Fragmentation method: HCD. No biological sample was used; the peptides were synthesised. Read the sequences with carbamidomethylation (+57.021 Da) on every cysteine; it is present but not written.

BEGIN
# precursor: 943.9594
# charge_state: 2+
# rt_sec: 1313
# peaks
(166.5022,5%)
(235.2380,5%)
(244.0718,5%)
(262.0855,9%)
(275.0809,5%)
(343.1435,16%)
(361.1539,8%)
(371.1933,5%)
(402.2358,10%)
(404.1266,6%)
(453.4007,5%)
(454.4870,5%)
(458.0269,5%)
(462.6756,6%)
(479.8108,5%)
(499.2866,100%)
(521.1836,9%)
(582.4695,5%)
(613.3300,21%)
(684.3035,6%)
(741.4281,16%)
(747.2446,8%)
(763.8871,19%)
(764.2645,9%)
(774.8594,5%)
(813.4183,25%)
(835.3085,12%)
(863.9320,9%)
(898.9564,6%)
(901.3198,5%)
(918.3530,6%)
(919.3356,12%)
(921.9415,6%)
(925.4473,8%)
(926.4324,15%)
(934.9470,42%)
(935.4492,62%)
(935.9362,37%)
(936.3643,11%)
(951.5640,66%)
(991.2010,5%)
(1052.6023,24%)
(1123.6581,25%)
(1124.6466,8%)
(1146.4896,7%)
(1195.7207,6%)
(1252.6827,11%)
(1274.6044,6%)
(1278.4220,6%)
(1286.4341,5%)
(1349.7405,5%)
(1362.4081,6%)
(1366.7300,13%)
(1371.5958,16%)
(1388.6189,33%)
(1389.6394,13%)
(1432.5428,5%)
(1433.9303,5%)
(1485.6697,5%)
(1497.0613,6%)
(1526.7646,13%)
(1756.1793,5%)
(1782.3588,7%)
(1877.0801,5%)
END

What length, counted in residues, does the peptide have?
Residues: 17.

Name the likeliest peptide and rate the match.
CTVCNEATPIKNPPTGK, probability 99%

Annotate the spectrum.
- 244.0718: b(2)-H2O
- 262.0855: b(2)
- 275.0809: internal CN
- 343.1435: b(3)-H2O
- 361.1539: b(3)
- 402.2358: y(4)
- 499.2866: y(5)
- 521.1836: b(4)
- 613.3300: y(6)
- 741.4281: y(7)
- 747.2446: b(6)-NH3
- 763.8871: y(14)++
- 764.2645: b(6)
- 813.4183: y(15)++
- 835.3085: b(7)
- 863.9320: y(16)++
- 918.3530: b(8)-H2O
- 919.3356: b(8)-NH3
- 934.9470: precursor-H2O++
- 935.4492: precursor-NH3++
- 936.3643: b(8)
- 951.5640: y(9)
- 1052.6023: y(10)
- 1123.6581: y(11)
- 1146.4896: b(10)
- 1252.6827: y(12)
- 1274.6044: b(11)
- 1366.7300: y(13)
- 1371.5958: b(12)-NH3
- 1388.6189: b(12)
- 1485.6697: b(13)
- 1526.7646: y(14)

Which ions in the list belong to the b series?
b2, b3, b4, b6, b7, b8, b10, b11, b12 and b13.